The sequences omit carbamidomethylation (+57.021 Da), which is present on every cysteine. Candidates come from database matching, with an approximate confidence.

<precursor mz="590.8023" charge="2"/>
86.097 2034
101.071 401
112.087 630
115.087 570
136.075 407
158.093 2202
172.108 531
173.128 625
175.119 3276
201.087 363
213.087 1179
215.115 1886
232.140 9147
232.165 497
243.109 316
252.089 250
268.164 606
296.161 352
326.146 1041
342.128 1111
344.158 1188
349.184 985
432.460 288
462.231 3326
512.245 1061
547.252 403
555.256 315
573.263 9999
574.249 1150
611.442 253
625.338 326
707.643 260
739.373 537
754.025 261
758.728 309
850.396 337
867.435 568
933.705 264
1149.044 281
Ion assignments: y1 at 175.119, y3 at 349.184, y4 at 512.245, y5 at 625.338, y6 at 739.373, y7 at 867.435, b2 at 201.087, y1-NH3 at 158.093, b3-H2O at 296.161, immonium L/I at 86.097, immonium Q at 101.071, immonium R-NH3 at 112.087, immonium Y at 136.075
Proposed peptide: (+42.01)-ASLQNLYSSR
Confidence: secure
Modifications: acetylation on the N-terminus; Monoisotopic mass: 1179.5884 Da; Bonds covered: 7 of 9; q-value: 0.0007; Organism: Verticillium dahliae; Measured neutral mass: 1179.590 Da; Stretches of unproven order: A1-S2

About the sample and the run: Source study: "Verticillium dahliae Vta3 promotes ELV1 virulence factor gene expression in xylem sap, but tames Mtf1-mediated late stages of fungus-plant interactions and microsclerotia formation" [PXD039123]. Organism(s): Verticillium dahliae JR2. Sample conditions: strain: JR2; material: mycelium; medium: potato dextrose medium; time: 5 days growth; extract: GFP-Trap pull-down eluate. The proteins were cleaved with trypsin. The mass spectrometer used for acquisition was Q Exactive HF. Where isotope peaks gave a fragment's charge, it was converted to its singly charged m/z.